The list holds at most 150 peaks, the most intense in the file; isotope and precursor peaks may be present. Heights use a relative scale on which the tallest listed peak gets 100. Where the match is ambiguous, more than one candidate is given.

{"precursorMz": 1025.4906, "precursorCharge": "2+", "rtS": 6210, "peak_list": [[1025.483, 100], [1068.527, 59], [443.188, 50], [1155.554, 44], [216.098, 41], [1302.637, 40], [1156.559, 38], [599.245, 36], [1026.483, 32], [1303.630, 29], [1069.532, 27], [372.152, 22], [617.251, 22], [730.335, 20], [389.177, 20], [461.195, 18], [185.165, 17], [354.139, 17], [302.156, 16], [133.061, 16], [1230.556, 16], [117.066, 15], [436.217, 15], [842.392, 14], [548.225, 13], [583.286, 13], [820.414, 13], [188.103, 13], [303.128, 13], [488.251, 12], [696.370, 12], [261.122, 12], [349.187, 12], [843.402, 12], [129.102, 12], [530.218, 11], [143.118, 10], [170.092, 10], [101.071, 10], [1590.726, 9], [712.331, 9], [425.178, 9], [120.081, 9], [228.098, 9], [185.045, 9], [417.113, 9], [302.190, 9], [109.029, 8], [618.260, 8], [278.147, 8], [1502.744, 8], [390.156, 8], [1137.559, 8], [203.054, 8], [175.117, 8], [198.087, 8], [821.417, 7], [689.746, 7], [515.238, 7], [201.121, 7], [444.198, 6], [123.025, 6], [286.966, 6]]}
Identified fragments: 175.117 y1 | 349.187 y3 | 436.217 y4 | 583.286 y5 | 696.370 y6 | 1068.527 y10 | 1155.554 y11 | 1302.637 y12 | 1502.744 y14 | 216.098 b2 | 303.128 b3 | 390.156 b4 | 461.195 b5 | 548.225 b6 | 1137.559 y11-H2O | 198.087 b2-H2O | 372.152 b4-H2O | 443.188 b5-H2O | 530.218 b6-H2O | 617.251 b7-H2O | 730.335 b8-H2O | 117.066 a1 | 188.103 a2 | 1025.483 precursor 2+ | 201.121 internal-SL | 120.081 imm F | 618.260 b7-H2O M+1 | 1069.532 y10 M+1 | 1156.559 y11 M+1 | 1303.630 y12 M+1
Matches:
- (cam)-SASSASSLFSPSSTLFSSSR (favoured)

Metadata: This one is from Homo sapiens. Conditions of this sample: material: CD4+ T helper cells (TH0 culture); treatment: UV crosslinking; extract: oligo-dT RNA interactome capture eluate, RNase treated. Digestion protease: trypsin. Measured on Q Exactive HF (HCD).